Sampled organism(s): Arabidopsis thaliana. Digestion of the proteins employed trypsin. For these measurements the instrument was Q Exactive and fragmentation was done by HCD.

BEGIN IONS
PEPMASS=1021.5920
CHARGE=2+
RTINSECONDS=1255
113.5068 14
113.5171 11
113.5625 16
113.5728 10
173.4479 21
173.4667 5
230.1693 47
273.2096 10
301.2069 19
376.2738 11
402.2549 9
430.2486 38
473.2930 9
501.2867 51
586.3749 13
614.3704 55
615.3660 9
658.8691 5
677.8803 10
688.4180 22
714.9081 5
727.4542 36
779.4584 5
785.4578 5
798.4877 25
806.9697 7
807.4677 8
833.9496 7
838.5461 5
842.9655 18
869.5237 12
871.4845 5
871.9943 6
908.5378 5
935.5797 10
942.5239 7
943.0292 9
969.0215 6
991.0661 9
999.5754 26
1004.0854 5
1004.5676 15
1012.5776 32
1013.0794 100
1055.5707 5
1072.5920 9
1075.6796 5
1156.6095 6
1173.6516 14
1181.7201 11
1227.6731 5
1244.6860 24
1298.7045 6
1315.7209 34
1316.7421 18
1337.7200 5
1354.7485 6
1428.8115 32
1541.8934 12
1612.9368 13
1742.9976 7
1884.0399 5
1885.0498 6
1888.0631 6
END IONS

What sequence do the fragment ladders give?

The precursor is at m/z 1021.5920, its charge is 2+, and its neutral mass is 2041.169 Da.

For the y series, read from the C-terminus and start from water plus a proton (19.018):
y1 376.2738: +357.2560 = K(+229.16)
y 688.4180: +312.1442 = a gap of unknown composition
y 1072.5920: +384.1740 = a gap of unknown composition
y 1173.6516: +101.0596 = T
y 1244.6860: +71.0344 = A
y 1315.7209: +71.0349 = A
y 1428.8115: +113.0906 = L/I
y 1541.8934: +113.0819 = L/I
y 1612.9368: +71.0434 = A
How far from the last y ion to MH+? 429.24 = a gap, perhaps A + E, after taking off the terminal +229.16

b series from the N-terminal end, starting value H+ (1.007):
b1 301.2069: +300.1996 = A with the terminal +229.16
b2 430.2486: +129.0417 = E
b3 501.2867: +71.0381 = A
b4 614.3704: +113.0837 = L/I
b5 727.4542: +113.0838 = L/I
b6 798.4877: +71.0335 = A
b7 869.5237: +71.0360 = A
b 1354.7485: +485.2248 = a gap of unknown composition

Together the steps give [+229.1629]-AEALLAAT{384.1740}{312.1442}K[+229.1629], with each open stretch written as its mass. Leu and Ile weigh the same, so both are written L.

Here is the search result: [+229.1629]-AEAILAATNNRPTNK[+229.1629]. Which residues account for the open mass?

NNR accounts for the 384.1740 gap (calc. 384.187).
PTN accounts for the 312.1442 gap (calc. 312.143).
Whole peptide: calculated 2041.169 Da, measured 2041.169.

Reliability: 99%
Ions assigned: 376.27 (y1 +K[+229.1629]); 688.42 (y4 +PTN); 1072.59 (y7 +NNR); 1173.65 (y8 +T); 1244.69 (y9 +A); 1315.72 (y10 +A); 1428.81 (y11 +L); 714.91 (y11 2+); 1541.89 (y12 +I); 1612.94 (y13 +A); 806.97 (y13 2+); 871.48 (y14 2+ +E); 301.21 (b1 +[+229.1629]-A); 430.25 (b2 +E); 501.29 (b3 +A); 614.37 (b4 +I); 727.45 (b5 +L); 798.49 (b6 +A); 869.52 (b7 +A); 1354.75 (b11); 677.88 (b11 2+); 833.95 (b14 2+ +PTN); 1055.57 (y7-NH3); 1156.61 (y8-NH3); 1227.67 (y9-NH3); 1298.70 (y10-NH3); 1337.72 (b11-NH3); 273.21 (a1); 402.25 (a2); 473.29 (a3); 586.37 (a4); 1012.58 (parent-H2O 2+); 1013.08 (parent-NH3 2+); 230.17 (cleaved tag); 807.47 (y13 2+ 13C)